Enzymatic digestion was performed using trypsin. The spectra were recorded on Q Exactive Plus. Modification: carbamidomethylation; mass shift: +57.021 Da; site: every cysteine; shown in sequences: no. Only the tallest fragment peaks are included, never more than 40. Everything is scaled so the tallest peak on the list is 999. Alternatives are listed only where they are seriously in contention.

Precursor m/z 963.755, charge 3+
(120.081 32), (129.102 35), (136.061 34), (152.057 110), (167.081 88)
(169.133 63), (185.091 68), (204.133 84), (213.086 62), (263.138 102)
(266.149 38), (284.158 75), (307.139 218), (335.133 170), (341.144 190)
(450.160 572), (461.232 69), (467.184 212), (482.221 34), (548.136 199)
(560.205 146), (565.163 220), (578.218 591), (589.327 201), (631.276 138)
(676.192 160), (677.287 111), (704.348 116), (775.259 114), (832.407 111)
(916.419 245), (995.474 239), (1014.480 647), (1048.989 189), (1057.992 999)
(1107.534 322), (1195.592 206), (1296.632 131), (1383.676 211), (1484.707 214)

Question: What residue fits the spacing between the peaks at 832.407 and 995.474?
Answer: The spacing comes out at 163.067. That corresponds to tyrosine (Y), residue mass 163.063.

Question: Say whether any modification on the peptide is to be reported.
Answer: Yes, namely cyclisation to pyroglutamate on the N-terminus and phosphorylation on S3.

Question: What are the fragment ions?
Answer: y1-H2O at 129.102; int(SP-H2O) at 167.081; int(SP) at 185.091; y2 at 204.133; int(PD) at 213.086; int(VSP-H2O) at 266.149; int(VSP) at 284.158; b4-H3PO4 at 335.133; int(PDQ) at 341.144; b5-H3PO4 at 450.160; y4 at 461.232; b5 at 548.136; b6-H3PO4 at 578.218; y5 at 589.327; b6 at 676.192; b7-H3PO4 at 677.287; y6 at 704.348; b7 at 775.259; y7 at 832.407; y16 2+ at 916.419; y8 at 995.474; y18 2+ at 1014.480; y19-H2O 2+ at 1048.989; y19 2+ at 1057.992; y20 2+ at 1107.534; y10 at 1195.592; y11 at 1296.632; y12 at 1383.676; y13 at 1484.707

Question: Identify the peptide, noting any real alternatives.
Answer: (-17.03)-QGS(+79.97)PDQVSPVSEMTSTSLYQDKQEGK - very high, 99%

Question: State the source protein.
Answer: Microtubule-associated protein 1B (MAP1B, P46821), residues 1436 to 1461.

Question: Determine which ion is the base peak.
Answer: The m/z 1057.992 peak is y19 2+, meaning the last 19 residues (SPVSEMTSTSLYQDKQEGK), charge 2+.